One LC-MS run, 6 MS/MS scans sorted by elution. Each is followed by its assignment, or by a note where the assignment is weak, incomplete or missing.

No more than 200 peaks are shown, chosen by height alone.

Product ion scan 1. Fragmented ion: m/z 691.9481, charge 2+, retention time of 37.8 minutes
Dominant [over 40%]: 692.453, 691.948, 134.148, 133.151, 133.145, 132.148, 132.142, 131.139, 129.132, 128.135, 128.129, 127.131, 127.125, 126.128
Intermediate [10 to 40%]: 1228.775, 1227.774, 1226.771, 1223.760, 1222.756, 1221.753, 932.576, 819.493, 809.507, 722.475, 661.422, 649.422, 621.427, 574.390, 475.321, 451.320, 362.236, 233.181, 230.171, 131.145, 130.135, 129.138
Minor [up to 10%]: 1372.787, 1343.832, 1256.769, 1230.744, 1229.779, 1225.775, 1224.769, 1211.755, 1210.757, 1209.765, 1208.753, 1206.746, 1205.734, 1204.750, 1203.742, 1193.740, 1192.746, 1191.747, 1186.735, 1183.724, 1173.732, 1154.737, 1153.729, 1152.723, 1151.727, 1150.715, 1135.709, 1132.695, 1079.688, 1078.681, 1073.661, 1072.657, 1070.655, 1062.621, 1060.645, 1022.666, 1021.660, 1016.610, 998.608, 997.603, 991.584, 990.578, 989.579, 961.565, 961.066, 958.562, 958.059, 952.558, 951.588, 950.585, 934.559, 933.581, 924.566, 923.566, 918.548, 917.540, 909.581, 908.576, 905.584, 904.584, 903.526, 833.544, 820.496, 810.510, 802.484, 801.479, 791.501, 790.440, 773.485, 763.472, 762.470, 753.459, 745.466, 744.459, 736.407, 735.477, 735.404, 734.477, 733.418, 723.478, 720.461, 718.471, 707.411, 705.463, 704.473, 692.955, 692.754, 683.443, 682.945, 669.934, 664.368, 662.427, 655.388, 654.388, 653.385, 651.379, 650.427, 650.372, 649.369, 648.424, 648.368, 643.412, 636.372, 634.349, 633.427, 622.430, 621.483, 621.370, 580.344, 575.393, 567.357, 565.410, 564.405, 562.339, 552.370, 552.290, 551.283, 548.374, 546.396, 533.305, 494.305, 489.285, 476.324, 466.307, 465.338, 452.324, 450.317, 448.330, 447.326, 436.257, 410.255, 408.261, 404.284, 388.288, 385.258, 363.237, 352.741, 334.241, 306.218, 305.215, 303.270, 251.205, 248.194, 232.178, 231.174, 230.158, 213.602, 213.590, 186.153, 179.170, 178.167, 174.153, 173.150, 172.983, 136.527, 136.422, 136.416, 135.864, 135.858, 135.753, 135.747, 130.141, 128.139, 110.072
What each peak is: tag reporter at 126.128; tag reporter at 127.125; tag reporter at 127.131; tag reporter at 128.129; tag reporter at 128.135; tag reporter at 128.139; tag reporter at 129.132; tag reporter at 129.138; tag reporter at 130.135; tag reporter at 130.141; tag reporter at 131.139; tag reporter at 131.145; tag reporter at 132.142; tag reporter at 132.148; tag reporter at 133.145; tag reporter at 133.151; tag reporter at 134.148; whole tag at 305.215; whole tag+i at 306.218; a1 at 334.241; b1 at 362.236; b1+i at 363.237; a2 at 447.326; a2+i at 448.330; y1 at 451.320; y1+i at 452.324; b2 at 475.321; b2+i at 476.324; a3 at 546.396; y2 at 564.405; y2+i at 565.410; b3 at 574.390; b3+i at 575.393; y3 at 621.427; y3+i at 622.430; a4 at 633.427; b4-H2O at 643.412; b4 at 661.422; b4+i at 662.427; precursor-H2O(2+) at 682.945; precursor-H2O(2+)+i at 683.443; precursor(2+) at 691.948; precursor(2+)+i at 692.453; precursor(2+)+2i at 692.955; y4 at 722.475; y4+i at 723.478; a5 at 734.477; a5+i at 735.477; b5-H2O at 744.459; b5-H2O+i at 745.466; b5 at 762.470; b5+i at 763.472; y5-H2O at 791.501; b6-H2O at 801.479; b6-H2O+i at 802.484; y5 at 809.507; y5+i at 810.510; b6 at 819.493; b6+i at 820.496; a7 at 904.584; a7+i at 905.584; y6 at 908.576; y6+i at 909.581; b7 at 932.576; b7+i at 933.581; y7 at 1021.660; y7+i at 1022.666
Sequence: (tmtpro)-GLVSTGLK(tmtpro) - near certain, 99%
Modifications: a TMTpro tag on the N-terminus and a TMTpro tag on K8
Calculated monoisotopic mass: 1381.8790 Da
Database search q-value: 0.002
Species: Homo sapiens

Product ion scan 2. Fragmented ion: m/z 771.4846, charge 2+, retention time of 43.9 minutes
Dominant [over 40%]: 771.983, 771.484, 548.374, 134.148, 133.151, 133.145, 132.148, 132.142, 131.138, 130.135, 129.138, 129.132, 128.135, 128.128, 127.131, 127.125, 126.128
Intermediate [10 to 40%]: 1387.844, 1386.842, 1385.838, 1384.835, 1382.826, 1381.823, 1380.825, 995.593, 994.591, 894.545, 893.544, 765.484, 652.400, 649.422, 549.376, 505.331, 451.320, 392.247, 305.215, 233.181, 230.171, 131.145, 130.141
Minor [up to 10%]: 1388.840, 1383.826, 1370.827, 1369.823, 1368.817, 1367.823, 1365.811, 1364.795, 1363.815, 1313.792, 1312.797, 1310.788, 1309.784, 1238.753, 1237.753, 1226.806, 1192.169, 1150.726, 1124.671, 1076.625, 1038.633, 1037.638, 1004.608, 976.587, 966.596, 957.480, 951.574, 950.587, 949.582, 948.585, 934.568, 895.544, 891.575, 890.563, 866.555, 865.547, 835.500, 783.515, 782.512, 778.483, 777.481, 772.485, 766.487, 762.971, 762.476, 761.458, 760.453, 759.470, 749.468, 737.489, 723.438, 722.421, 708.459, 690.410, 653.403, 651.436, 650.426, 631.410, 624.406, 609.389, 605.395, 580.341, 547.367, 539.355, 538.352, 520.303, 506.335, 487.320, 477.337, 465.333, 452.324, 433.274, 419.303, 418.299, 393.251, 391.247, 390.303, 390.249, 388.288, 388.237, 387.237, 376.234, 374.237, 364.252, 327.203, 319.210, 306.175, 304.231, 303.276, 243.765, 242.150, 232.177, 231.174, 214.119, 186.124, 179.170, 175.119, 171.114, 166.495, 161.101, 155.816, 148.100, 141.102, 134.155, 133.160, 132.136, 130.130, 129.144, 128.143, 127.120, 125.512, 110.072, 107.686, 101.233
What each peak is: tag reporter at 126.128; tag reporter at 127.120; tag reporter at 127.125; tag reporter at 127.131; tag reporter at 128.128; tag reporter at 128.135; tag reporter at 128.143; tag reporter at 129.132; tag reporter at 129.138; tag reporter at 129.144; tag reporter at 130.130; tag reporter at 130.135; tag reporter at 130.141; tag reporter at 131.138; tag reporter at 131.145; tag reporter at 132.136; tag reporter at 132.142; tag reporter at 132.148; tag reporter at 133.145; tag reporter at 133.151; tag reporter at 134.148; tag reporter at 134.155; internal LQ at 242.150; whole tag at 305.215; a1 at 364.252; b1 at 392.247; b1+i at 393.251; y1 at 451.320; y1+i at 452.324; a2 at 477.337; b2-H2O at 487.320; b2 at 505.331; b2+i at 506.335; y2 at 548.374; y2+i at 549.376; a3 at 624.406; y3-H2O at 631.410; y3 at 649.422; y3+i at 650.426; b3 at 652.400; b3+i at 653.403; a4 at 737.489; y4-H2O at 759.470; y4-NH3 at 760.453; y4-NH3+i at 761.458; precursor-H2O(2+) at 762.476; precursor-NH3(2+) at 762.971; b4 at 765.484; b4+i at 766.487; precursor(2+) at 771.484; precursor(2+)+i at 771.983; precursor(2+)+2i at 772.485; y4 at 777.481; y4+i at 778.483; a5 at 865.547; a5+i at 866.555; y5 at 890.563; b5 at 893.544; b5+i at 894.545; b5+2i at 895.544; a6 at 966.596; b6-H2O at 976.587; b6 at 994.591; b6+i at 995.593; y6 at 1037.638; y6+i at 1038.633; y7 at 1150.726
Sequence: (tmtpro)-SLFLQTPK(tmtpro) - near certain, 99%
Modifications: a TMTpro tag on the N-terminus and a TMTpro tag on K8
Calculated monoisotopic mass: 1540.9474 Da
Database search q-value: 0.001
Species: Homo sapiens

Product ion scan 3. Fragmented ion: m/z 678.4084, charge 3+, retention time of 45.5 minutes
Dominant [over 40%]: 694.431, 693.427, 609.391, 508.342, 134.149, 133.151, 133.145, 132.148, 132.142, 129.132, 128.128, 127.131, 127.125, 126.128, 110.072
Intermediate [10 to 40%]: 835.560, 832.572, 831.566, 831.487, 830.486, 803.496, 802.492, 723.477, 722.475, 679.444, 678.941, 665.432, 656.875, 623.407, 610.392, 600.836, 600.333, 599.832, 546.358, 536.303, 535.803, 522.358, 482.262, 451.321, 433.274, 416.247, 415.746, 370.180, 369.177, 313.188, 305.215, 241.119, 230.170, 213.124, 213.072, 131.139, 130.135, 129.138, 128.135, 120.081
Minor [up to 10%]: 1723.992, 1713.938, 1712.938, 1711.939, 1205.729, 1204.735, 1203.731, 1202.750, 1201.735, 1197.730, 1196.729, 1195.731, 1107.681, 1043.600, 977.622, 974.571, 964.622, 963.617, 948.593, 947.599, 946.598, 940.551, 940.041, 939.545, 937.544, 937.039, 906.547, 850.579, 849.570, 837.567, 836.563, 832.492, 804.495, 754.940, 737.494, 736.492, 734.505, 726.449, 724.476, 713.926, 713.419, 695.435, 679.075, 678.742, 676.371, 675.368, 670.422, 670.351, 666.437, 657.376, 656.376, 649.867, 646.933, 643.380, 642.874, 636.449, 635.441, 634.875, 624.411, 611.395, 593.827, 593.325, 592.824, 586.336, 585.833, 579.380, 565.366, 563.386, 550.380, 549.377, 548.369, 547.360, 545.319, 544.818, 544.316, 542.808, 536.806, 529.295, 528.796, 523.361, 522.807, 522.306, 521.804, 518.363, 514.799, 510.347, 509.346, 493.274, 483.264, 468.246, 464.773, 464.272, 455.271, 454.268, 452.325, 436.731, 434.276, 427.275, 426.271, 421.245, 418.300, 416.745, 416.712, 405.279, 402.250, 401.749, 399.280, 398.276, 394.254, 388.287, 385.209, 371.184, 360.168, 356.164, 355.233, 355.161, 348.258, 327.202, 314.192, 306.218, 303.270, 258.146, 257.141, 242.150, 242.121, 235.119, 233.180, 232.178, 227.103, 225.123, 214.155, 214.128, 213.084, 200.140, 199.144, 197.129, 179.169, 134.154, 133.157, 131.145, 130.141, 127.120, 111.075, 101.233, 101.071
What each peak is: Q immonium at 101.071; H immonium at 110.072; H immonium+i at 111.075; F immonium at 120.081; tag reporter at 126.128; tag reporter at 127.120; tag reporter at 127.125; tag reporter at 127.131; tag reporter at 128.128; tag reporter at 128.135; tag reporter at 129.132; tag reporter at 129.138; tag reporter at 130.135; tag reporter at 130.141; tag reporter at 131.139; tag reporter at 131.145; tag reporter at 132.142; tag reporter at 132.148; tag reporter at 133.145; tag reporter at 133.151; tag reporter at 133.157; tag reporter at 134.149; tag reporter at 134.154; internal PE(me)-CO at 213.124; internal PE(me)-CO+i at 214.128; internal QL-CO at 214.155; internal HP at 235.119; internal PE(me) at 241.119; internal PE(me)+i at 242.121; internal QL at 242.150; whole tag at 305.215; whole tag+i at 306.218; internal QLI at 355.233; internal PE(me)Q at 369.177; internal PE(me)Q+i at 370.180; internal PE(me)Q+2i at 371.184; internal E(me)QL at 385.209; a1 at 405.279; b4(2+) at 415.746; b4(2+)+i at 416.247; b4(2+)+2i at 416.745; b1 at 433.274; b1+i at 434.276; y1 at 451.321; y1+i at 452.325; b5(2+) at 464.272; internal PE(me)QL at 482.262; internal PE(me)QL+i at 483.264; y2 at 508.342; y2+i at 509.346; y2+2i at 510.347; a2 at 518.363; b6(2+) at 535.803; b2 at 546.358; b2+i at 547.360; b7(2+) at 599.832; y3 at 609.391; y3+i at 610.392; y3+2i at 611.395; b8(2+) at 656.376; a3 at 665.432; a3+i at 666.437; b3 at 693.427; b3+i at 694.431; b3+2i at 695.435; y4 at 722.475; y4+i at 723.477; y4+2i at 724.476; a4 at 802.492; a4+i at 803.496; a4+2i at 804.495; b4 at 830.486; b4+i at 831.487; b4+2i at 832.492; y5 at 835.560; y5+i at 836.563; y5+2i at 837.567; y6-NH3 at 946.598; y6 at 963.617; y6+i at 964.622; y8 at 1203.731
Sequence: (tmtpro)-QLFHPE(me)QLITGK(tmtpro) - likely, 80%; or (tmtpro)-QIFHPE(me)QLITGK(tmtpro) - long shot, 10%

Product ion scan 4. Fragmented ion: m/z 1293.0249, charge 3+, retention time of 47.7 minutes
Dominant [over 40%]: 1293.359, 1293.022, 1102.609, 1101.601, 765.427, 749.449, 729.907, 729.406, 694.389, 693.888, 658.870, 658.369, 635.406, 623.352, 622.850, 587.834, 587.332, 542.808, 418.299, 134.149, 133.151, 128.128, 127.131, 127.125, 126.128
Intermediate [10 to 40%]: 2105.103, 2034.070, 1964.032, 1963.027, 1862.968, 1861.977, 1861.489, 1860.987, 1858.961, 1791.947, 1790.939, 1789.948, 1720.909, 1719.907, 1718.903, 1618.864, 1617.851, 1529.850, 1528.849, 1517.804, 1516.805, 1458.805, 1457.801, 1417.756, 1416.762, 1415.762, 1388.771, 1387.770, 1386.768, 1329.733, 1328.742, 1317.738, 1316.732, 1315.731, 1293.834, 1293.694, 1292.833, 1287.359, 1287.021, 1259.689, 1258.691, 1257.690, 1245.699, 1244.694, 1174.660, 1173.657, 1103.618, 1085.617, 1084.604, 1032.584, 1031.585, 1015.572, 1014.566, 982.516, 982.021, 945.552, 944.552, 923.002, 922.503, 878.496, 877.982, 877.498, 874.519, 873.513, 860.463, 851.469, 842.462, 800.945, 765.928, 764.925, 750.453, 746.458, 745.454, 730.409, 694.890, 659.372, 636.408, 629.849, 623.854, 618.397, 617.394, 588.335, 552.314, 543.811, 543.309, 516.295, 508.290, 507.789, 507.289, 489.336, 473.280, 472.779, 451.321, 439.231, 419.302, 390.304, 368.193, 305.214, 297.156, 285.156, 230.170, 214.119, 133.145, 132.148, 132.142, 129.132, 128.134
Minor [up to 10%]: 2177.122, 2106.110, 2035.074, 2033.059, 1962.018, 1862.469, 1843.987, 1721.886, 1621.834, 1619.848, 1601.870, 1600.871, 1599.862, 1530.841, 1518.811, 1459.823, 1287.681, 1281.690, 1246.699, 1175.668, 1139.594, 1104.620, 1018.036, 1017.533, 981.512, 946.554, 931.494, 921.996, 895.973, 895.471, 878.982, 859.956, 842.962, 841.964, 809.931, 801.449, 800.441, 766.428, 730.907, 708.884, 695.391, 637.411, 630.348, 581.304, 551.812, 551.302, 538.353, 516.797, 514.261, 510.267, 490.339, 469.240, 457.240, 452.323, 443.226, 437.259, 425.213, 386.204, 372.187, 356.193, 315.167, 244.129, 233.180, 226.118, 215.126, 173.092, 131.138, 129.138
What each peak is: tag reporter at 126.128; tag reporter at 127.125; tag reporter at 127.131; tag reporter at 128.128; tag reporter at 128.134; tag reporter at 129.132; tag reporter at 129.138; tag reporter at 131.138; tag reporter at 132.142; tag reporter at 132.148; tag reporter at 133.145; tag reporter at 133.151; tag reporter at 134.149; internal AAA at 214.119; internal AAT-H2O at 226.118; internal AAT at 244.129; internal AAAA at 285.156; whole tag at 305.214; internal AAAT at 315.167; a1 at 390.304; b1 at 418.299; b1+i at 419.302; y1 at 451.321; y1+i at 452.323; b2 at 489.336; b2+i at 490.339; y2 at 538.353; y7(2+) at 551.302; b3 at 617.394; b3+i at 618.397; y3 at 635.406; y3+i at 636.408; y3+2i at 637.411; b4 at 745.454; b4+i at 746.458; y4 at 749.449; y4+i at 750.453; y14(2+) at 859.956; y14(2+)+i at 860.463; b5 at 873.513; b5+i at 874.519; y15(2+) at 895.471; y15(2+)+i at 895.973; b6 at 944.552; b6+i at 945.552; b6+2i at 946.554; y17(2+) at 981.512; y17(2+)+i at 982.021; y17(2+)+2i at 982.516; y6 at 1014.566; y6+i at 1015.572; b7 at 1031.585; b7+i at 1032.584; b8-H2O at 1084.604; b8-H2O+i at 1085.617; y7 at 1101.601; b8 at 1102.609; b8+i at 1103.618; b8+2i at 1104.620; b9 at 1173.657; b9+i at 1174.660; b9+2i at 1175.668; b10 at 1244.694; b10+i at 1245.699; b10+2i at 1246.699; y9 at 1257.690; y9+i at 1258.691; y9+2i at 1259.689; b11 at 1315.731; b11+i at 1316.732; b11+2i at 1317.738; b12 at 1386.768; b12+i at 1387.770; b12+2i at 1388.771; y11 at 1415.762; y11+i at 1416.762; y11+2i at 1417.756; b13 at 1457.801; b13+i at 1458.805; y12 at 1516.805; y12+i at 1517.804; y12+2i at 1518.811; b14 at 1528.849; b14+i at 1529.850; b14+2i at 1530.841; y13 at 1617.851; y13+i at 1618.864; y14 at 1718.903; y14+i at 1719.907; y14+2i at 1720.909; y15 at 1789.948; y15+i at 1790.939; y15+2i at 1791.947; y16 at 1860.987; y16+i at 1861.977; y16+2i at 1862.968; y17 at 1962.018; y17+i at 1963.027; y17+2i at 1964.032; y18 at 2033.059; y18+i at 2034.070; y18+2i at 2035.074
Sequence: (tmtpro)-LAQQQASAAAAAAAATAAATAATTTSAGVSHQNPSK(tmtpro) with an M+2 precursor - near certain, 99%
Modifications: a TMTpro tag on the N-terminus and a TMTpro tag on K36
Calculated monoisotopic mass: 3874.0430 Da
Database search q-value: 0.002
Species: Homo sapiens

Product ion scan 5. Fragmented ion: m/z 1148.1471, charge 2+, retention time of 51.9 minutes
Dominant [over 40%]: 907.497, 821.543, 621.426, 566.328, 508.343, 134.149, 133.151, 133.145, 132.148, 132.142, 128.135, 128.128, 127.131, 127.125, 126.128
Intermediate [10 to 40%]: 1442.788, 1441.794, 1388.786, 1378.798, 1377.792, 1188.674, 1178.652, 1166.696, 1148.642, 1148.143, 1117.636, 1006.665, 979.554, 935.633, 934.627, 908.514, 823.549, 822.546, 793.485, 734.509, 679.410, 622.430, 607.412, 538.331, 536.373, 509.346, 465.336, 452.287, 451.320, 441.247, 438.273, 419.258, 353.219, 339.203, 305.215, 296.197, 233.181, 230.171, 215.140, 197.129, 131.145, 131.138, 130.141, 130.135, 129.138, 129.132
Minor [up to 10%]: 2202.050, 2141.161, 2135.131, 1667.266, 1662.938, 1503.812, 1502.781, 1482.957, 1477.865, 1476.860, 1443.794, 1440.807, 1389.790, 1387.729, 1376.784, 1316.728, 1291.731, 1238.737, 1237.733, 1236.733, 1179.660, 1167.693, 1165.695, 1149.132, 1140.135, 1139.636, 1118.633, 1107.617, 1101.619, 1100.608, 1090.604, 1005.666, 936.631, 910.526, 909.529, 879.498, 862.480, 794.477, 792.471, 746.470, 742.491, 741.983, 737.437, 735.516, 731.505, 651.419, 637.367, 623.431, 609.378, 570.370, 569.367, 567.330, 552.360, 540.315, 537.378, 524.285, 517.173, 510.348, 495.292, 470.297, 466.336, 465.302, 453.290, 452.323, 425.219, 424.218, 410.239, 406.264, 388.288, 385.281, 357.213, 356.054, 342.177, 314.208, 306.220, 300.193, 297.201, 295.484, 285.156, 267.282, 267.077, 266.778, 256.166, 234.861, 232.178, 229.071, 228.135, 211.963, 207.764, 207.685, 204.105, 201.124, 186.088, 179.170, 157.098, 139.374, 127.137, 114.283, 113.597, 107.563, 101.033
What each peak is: no ion series assigned
Sequence: unassigned

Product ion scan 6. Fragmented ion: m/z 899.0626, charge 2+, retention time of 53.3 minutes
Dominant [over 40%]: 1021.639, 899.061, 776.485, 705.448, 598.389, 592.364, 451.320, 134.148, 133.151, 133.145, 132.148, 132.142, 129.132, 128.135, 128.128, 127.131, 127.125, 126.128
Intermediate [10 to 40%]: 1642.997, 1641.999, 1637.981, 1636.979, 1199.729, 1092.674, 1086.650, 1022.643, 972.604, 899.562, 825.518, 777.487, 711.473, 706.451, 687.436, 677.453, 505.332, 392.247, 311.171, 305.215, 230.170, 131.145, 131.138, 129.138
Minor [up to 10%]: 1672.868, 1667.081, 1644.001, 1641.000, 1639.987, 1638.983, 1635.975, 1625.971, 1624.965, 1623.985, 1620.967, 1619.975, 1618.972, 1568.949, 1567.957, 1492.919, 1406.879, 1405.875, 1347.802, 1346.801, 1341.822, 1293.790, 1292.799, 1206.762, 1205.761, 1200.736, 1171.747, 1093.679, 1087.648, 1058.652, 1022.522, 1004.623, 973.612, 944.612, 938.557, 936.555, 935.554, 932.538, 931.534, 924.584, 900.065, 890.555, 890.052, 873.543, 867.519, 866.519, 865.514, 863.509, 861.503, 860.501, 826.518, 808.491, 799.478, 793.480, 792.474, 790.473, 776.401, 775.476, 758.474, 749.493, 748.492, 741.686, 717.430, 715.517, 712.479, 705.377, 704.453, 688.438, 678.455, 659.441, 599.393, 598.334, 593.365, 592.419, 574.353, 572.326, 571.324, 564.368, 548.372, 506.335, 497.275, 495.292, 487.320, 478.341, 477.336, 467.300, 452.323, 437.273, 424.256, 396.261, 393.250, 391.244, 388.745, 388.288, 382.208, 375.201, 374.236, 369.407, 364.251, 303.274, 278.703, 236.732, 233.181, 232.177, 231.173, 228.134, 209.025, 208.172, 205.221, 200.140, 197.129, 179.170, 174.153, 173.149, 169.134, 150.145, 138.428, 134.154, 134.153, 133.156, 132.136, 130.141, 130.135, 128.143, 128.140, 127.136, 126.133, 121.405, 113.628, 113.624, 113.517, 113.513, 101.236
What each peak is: tag reporter at 126.128; tag reporter at 126.133; tag reporter at 127.125; tag reporter at 127.131; tag reporter at 127.136; tag reporter at 128.128; tag reporter at 128.135; tag reporter at 128.140; tag reporter at 128.143; tag reporter at 129.132; tag reporter at 129.138; tag reporter at 130.135; tag reporter at 130.141; tag reporter at 131.138; tag reporter at 131.145; tag reporter at 132.136; tag reporter at 132.142; tag reporter at 132.148; tag reporter at 133.145; tag reporter at 133.151; tag reporter at 133.156; tag reporter at 134.148; tag reporter at 134.153; tag reporter at 134.154; internal PV-CO at 169.134; internal PV at 197.129; internal NI-CO at 200.140; internal NI at 228.134; whole tag at 305.215; internal PVN at 311.171; a1 at 364.251; internal NIF at 375.201; internal APVN at 382.208; b1 at 392.247; b1+i at 393.250; internal PVNI at 424.256; y1 at 451.320; y1+i at 452.323; a2 at 477.336; a2+i at 478.341; b2-H2O at 487.320; b2 at 505.332; b2+i at 506.335; a3 at 564.368; internal PVNIF at 571.324; internal PVNIF+i at 572.326; b3-H2O at 574.353; b3 at 592.364; b3+i at 593.365; y2 at 598.389; y2+i at 599.393; a4 at 677.453; a4+i at 678.455; b4-H2O at 687.436; b4-H2O+i at 688.438; b4 at 705.448; b4+i at 706.451; y3 at 711.473; y3+i at 712.479; a5 at 748.492; a5+i at 749.493; b5-H2O at 758.474; b5 at 776.485; b5+i at 777.487; y4-NH3 at 808.491; y4 at 825.518; y4+i at 826.518; b6 at 873.543; precursor-H2O(2+) at 890.052; precursor-H2O(2+)+i at 890.555; precursor(2+) at 899.061; precursor(2+)+i at 899.562; precursor(2+)+2i at 900.065; y5 at 924.584; a7 at 944.612; b7 at 972.604; b7+i at 973.612; y6 at 1021.639; y6+i at 1022.643; a8 at 1058.652; b8 at 1086.650; b8+i at 1087.648; y7 at 1092.674; y7+i at 1093.679; b9 at 1199.729; b9+i at 1200.736; y8 at 1205.761; y8+i at 1206.762; y9 at 1292.799; b10 at 1346.801; b10+i at 1347.802; y10 at 1405.875; y10+i at 1406.879
Sequence: (tmtpro)-SLSLAPVNIFK(tmtpro) - near certain, 99%
Modifications: a TMTpro tag on the N-terminus and a TMTpro tag on K11
Calculated monoisotopic mass: 1796.1057 Da
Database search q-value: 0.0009
Species: Homo sapiens

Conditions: Biological source: Homo sapiens. Thermal proteome profiling of 20 childhood B cell precursor acute lymphoblastic leukemia cell lines was used to detect functional proteoform groups from peptide melting curves and to link proteoform thermal stability to drug sensitivity. Each TMTpro 16-plex set combines eight heating temperatures (41–63 °C) of two cell lines and was deeply fractionated by HiRIEF before LC-MS/MS. Experimental condition: material: cells; health: childhood B cell precursor acute lymphoblastic leukemia; extract: soluble protein after heat treatment; fraction: 57. Protease used: trypsin. The measurements used Q Exactive HF as the mass spectrometer and HCD for fragmentation.